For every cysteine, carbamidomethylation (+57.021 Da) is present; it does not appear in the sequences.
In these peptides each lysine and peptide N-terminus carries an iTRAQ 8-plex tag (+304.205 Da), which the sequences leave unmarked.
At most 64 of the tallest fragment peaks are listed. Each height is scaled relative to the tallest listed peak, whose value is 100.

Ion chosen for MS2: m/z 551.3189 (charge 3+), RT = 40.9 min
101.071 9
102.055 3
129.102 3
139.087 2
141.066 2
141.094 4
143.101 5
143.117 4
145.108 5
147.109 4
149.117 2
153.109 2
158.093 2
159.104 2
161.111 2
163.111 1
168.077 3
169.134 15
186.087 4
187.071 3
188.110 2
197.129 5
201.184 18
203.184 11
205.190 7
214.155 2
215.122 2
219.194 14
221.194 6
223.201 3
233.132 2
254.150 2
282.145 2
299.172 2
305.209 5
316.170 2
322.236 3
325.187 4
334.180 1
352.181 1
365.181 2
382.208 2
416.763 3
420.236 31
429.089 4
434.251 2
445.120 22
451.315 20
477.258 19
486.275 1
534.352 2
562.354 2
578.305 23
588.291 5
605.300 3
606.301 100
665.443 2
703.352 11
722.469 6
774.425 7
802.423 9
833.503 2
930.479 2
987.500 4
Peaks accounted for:
y1 +K	451.315
y3 +LT	665.443
y4 +G	722.469
b1 +D	420.236
b2 +G	477.258
b3 +E	606.301
b4 +P	703.352
b5 +V	802.423
b6 +Q	930.479
b7 +G	987.500
y2-H2O	534.352
y5-NH3	833.503
y5-H2O++	416.763
b3-H2O	588.291
a3	578.305
a5	774.425
internal QG-CO	158.093
internal PV-CO	169.134
internal QG	186.087
internal GE	187.071
internal PV	197.129
internal QGL	299.172
internal PVQ	325.187
internal PVQG	382.208
imm(Q)	101.071
imm(E)	102.055
whole tag	305.209
Peptide: DGEPVQGLTK (near certain)
Mods: only the fixed ones | Elemental formula: C58[13C]14H122N18[15N]2O23 | Theoretical neutral mass: 1650.9402 Da | Source protein: Alpha-mannosidase 2C1 (Man2c1, P21139) | Residues: 111-120 | Measured neutral mass: 1650.935 Da

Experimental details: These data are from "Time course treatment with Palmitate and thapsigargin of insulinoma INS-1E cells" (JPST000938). Species of origin: Rattus rattus. Sample conditions: material: INS-1E insulinoma cells; strain: INS-1E. Enzymatic digestion was performed using trypsin. Peptides were fragmented with HCD and the spectra were recorded on LTQ Orbitrap Velos.